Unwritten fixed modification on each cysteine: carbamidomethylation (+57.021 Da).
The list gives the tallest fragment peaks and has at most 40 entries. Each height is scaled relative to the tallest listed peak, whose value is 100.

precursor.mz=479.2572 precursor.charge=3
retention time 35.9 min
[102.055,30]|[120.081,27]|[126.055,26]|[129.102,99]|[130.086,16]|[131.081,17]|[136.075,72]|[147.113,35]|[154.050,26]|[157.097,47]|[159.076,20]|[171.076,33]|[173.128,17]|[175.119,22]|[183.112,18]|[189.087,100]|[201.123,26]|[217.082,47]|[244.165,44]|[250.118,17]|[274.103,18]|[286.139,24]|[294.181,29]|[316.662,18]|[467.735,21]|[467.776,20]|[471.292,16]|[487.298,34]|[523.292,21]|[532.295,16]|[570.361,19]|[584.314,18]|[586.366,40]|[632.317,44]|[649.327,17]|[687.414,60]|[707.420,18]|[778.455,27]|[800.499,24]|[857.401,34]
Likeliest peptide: SEGVEGVAHVLNPK
Assignment confidence: confident, 99%
Not ruled out: n/a
Mods: none
Calculated mass: 1434.7467 Da
Matched intensity: 44%
Bonds covered: 10 of 13
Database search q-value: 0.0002
Order not shown by the fragments: S1-E2, G6-V7, L11-N12
Explained peaks: 147.113 -> y1, 244.165 -> y2, 471.292 -> y4, 570.361 -> y5, 707.420 -> y6, 778.455 -> y7, 467.776 -> y9^2+, 532.295 -> y10^2+, 217.082 -> b2, 274.103 -> b3, 129.102 -> y1-H2O, 130.086 -> y1-NH3, 523.292 -> y10-H2O^2+, 189.087 -> a2, 286.139 -> int. EGV, 102.055 -> imm. E

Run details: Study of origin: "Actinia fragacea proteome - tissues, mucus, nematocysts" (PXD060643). The sample was prepared from Actinia fragacea. Experimental condition: material: nematocysts; extract: SDT buffer protein extract, trypsin digest. Digestion of the proteins employed trypsin. The experiment used Q Exactive HF as its mass spectrometer.